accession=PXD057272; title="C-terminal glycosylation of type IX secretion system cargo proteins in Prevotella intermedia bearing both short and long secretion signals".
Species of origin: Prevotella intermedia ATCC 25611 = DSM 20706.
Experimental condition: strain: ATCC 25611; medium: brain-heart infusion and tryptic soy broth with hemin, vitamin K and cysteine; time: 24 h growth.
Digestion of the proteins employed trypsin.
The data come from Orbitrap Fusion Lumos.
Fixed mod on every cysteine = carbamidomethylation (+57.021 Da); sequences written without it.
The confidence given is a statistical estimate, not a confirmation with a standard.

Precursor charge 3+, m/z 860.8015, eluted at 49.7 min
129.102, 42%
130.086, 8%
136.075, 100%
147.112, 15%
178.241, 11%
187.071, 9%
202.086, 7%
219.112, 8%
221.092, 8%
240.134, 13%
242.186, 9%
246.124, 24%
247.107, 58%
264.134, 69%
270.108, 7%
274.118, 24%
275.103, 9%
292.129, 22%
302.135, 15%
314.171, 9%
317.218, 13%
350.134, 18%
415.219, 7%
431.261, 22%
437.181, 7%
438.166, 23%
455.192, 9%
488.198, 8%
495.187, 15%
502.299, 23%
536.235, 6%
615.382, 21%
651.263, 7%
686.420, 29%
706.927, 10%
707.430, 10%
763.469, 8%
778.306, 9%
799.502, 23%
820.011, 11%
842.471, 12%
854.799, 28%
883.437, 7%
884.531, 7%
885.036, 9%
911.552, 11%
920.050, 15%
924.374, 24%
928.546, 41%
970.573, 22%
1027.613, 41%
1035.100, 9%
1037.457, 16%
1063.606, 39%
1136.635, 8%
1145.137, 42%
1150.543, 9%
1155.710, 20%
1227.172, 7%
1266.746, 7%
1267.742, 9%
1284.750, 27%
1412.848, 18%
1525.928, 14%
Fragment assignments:
147.112  y1
317.218  y3
431.261  y4
502.299  y5
615.382  y6
686.420  y7
799.502  y8
928.546  y9
1027.613  y10
1155.710  y11
1284.750  y12
1412.848  y13
706.927  y13++
1525.928  y14
763.469  y14++
820.011  y15++
884.531  y16++
920.050  y17++
970.573  y18++
1035.100  y19++
1063.606  y20++
1145.137  y21++
292.129  b2
455.192  b3
129.102  y1-H2O
130.086  y1-NH3
242.186  y2-H2O
1266.746  y12-H2O
1136.635  y21-NH3++
274.118  b2-H2O
275.103  b2-NH3
437.181  b3-H2O
438.166  b3-NH3
495.187  b4-NH3
924.374  b8-H2O
1037.457  b9-H2O
1150.543  b10-H2O
264.134  a2
854.799  parent-H2O+++
187.071  internal GE
221.092  internal YG
302.135  internal ETA
314.171  internal AEI
350.134  internal YGE
415.219  internal TAEI
136.075  immonium Y
707.430  y13++ 13C
885.036  y16++ 13C
1267.742  y12-H2O 13C
Peptide call: QYYGETAEILKEKVELALANGLK (0.99)
Elemental formula: C117H190N28O37 | Precursor mass error: -0.8 ppm | Explained intensity: 84% | Bonds covered: 20 of 22 | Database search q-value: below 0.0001 | From protein: Triosephosphate isomerase (tpiA, A0A2M8TS90)